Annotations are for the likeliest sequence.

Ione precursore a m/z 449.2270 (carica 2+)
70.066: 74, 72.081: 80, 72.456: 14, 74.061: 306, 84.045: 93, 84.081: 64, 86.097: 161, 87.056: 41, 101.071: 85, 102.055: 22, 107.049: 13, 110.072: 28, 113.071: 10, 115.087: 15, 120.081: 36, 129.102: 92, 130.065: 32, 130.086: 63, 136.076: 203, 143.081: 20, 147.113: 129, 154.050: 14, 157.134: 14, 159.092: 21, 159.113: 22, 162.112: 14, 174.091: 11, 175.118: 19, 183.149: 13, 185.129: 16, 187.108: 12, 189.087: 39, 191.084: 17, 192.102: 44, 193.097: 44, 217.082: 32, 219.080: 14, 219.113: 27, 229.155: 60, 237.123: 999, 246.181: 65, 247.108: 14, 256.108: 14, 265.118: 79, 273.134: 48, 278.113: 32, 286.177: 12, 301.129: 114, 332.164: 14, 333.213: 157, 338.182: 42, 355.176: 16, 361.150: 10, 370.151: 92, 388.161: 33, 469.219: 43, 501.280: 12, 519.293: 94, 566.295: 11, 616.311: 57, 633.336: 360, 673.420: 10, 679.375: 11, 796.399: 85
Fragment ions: 72.081 = imm(V), 74.061 = a1, 84.081 = imm(K-NH3), 87.056 = imm(N), 129.102 = y1-H2O, 130.086 = y1-NH3, 136.076 = imm(Y), 147.113 = y1, 159.092 = imm(W), 159.113 = internal SV-CO, 187.108 = internal SV, 229.155 = y2-NH3, 237.123 = a2, 246.181 = y2, 247.108 = b2-H2O, 265.118 = b2, 273.134 = internal NW-CO, 278.113 = internal YN, 301.129 = internal NW, 333.213 = y3, 361.150 = b3-H2O, 370.151 = internal NWS-H2O, 388.161 = internal NWS, 501.280 = y4-H2O, 519.293 = y4, 616.311 = y5-NH3, 633.336 = y5, 796.399 = y6
Peptide: TYNWSVK
P(correct): 0.99
Modifications: none; Molecular formula: C42H60N10O12; Calculated mass: 896.4392 Da; Mass error: +0.3 ppm; Backbone bonds with an ion: 6 of 6; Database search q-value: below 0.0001; Observed mass: 896.439 Da; Residues whose order the peaks leave open: none

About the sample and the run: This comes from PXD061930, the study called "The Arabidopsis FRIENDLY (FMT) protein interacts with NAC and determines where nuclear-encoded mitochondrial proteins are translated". Source organism: Arabidopsis thaliana. Sample details: material: seedlings; time: 8 days growth, 6 h biotin labelling; medium: liquid medium; extract: streptavidin-purified biotinylated proteins, on-bead trypsin digest. The proteins had been digested by trypsin. Instrument used: Q Exactive Plus.